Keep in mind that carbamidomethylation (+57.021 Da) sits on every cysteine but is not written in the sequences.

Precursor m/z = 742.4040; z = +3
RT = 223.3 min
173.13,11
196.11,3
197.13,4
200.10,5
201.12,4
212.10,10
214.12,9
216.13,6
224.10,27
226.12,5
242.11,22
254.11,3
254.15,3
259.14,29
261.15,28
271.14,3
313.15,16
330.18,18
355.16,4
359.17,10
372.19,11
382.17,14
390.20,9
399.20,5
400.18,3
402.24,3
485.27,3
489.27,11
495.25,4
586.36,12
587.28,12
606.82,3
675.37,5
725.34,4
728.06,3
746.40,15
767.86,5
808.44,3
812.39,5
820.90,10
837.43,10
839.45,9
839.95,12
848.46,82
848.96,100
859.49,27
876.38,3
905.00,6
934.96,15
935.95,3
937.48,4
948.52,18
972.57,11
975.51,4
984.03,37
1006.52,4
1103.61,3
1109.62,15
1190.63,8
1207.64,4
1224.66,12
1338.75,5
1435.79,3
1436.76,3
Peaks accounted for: 173.13 -> int(SL-CO) | 200.10 -> b4-H2O^2 | 201.12 -> int(SL) | 212.10 -> int(PN) | 242.11 -> b2-NH3 | 259.14 -> b2 | 261.15 -> y2 | 313.15 -> b3-NH3 | 330.18 -> b3 | 359.17 -> int(PNF) | 372.19 -> y3-H2O | 390.20 -> y3 | 399.20 -> b4-H2O | 400.18 -> b4-NH3 | 489.27 -> y4 | 587.28 -> int(PNFLD) | 675.37 -> y6 | 746.40 -> y7 | 839.45 -> y15-H2O^2 | 839.95 -> y15-NH3^2 | 848.46 -> y15^2 | 848.96 -> y15^2 13C | 859.49 -> y8 | 905.00 -> y16^2 | 948.52 -> y17^2 | 972.57 -> y9 | 975.51 -> y18-NH3^2 | 984.03 -> y18^2 | 1109.62 -> y10 | 1224.66 -> y11
Peptide call: [+43.0058]-SKASLPNFLDHIIASVVENK, very likely, 95%
Modified residues: carbamylation on the N-terminus; Monoisotopic mass: 2224.1852 Da; Intensity explained: 73%; Cleavages seen: 13 of 19; Species: Homo sapiens

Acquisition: The sample was prepared from Homo sapiens. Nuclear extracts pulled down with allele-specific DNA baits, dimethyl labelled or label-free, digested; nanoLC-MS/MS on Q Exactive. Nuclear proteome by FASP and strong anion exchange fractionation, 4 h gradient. The digesting enzyme was trypsin. Fragmentation technique: HCD.